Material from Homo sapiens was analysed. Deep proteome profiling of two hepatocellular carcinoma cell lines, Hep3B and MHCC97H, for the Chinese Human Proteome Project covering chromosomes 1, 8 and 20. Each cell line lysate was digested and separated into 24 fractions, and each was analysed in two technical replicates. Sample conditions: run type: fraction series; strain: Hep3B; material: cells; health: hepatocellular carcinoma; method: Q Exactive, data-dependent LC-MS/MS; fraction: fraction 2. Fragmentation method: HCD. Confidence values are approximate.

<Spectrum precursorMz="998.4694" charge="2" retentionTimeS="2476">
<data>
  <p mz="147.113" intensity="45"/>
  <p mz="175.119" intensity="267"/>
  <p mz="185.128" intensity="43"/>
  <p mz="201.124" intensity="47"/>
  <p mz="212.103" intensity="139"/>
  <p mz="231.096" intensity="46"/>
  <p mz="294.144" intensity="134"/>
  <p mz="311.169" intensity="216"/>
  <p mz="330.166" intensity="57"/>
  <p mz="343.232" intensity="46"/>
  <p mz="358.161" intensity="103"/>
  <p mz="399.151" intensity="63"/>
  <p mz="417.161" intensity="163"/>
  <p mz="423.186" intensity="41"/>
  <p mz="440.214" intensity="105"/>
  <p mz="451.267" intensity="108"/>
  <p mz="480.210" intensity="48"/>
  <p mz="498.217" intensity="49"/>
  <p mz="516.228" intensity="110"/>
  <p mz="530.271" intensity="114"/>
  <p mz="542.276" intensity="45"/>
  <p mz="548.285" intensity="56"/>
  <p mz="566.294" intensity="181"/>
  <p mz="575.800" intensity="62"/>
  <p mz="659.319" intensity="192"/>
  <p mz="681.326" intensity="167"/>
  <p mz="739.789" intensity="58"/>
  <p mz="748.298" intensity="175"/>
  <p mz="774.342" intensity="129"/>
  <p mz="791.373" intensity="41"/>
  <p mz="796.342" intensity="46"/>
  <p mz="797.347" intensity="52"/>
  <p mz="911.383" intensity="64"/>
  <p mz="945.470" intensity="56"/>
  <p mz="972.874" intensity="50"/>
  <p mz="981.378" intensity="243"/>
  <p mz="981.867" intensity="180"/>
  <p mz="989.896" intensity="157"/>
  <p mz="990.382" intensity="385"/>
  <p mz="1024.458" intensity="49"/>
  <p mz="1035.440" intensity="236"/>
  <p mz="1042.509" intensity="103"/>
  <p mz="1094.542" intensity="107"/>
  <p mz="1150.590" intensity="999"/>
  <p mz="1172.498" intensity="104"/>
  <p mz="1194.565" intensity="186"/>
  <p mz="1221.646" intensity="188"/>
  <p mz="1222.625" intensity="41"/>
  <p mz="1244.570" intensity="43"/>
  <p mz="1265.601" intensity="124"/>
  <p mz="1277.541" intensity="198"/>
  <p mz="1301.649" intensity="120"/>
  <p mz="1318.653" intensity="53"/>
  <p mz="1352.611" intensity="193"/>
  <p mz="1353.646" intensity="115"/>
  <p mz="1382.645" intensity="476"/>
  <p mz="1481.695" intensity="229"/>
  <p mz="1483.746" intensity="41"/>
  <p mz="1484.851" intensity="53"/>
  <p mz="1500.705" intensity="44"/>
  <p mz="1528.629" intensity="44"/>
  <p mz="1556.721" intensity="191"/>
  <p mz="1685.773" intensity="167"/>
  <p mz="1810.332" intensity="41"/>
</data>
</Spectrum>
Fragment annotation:
- y1, 175.12
- b2, 212.10
- b3-NH3, 294.14
- b3, 311.17
- b4-NH3, 423.19
- b4, 440.21
- y3, 451.27
- b5-NH3, 480.21
- y4-H2O, 548.29
- y4, 566.29
- y5, 681.33
- y6, 796.34
- y8, 1024.46
- y10, 1194.57
- y11, 1265.60
- y13-H2O, 1481.70
- y14, 1556.72
- y15, 1685.77
Candidates:
1) NPVEGFSAGLIDDN[Deamidated]DLYR [99%]
Elemental formula: C87H130N22O32
Error: +1.0 ppm
Share of listed intensity explained: 29%
Source protein: Ubiquitin-conjugating enzyme E2 G1 (UBE2G1, P62253)
Position in protein: 20-37
Protein's organism: Homo sapiens
Order not shown by the fragments: N1-P2, G5-S7, G9-L10, I11-D12, L16-Y17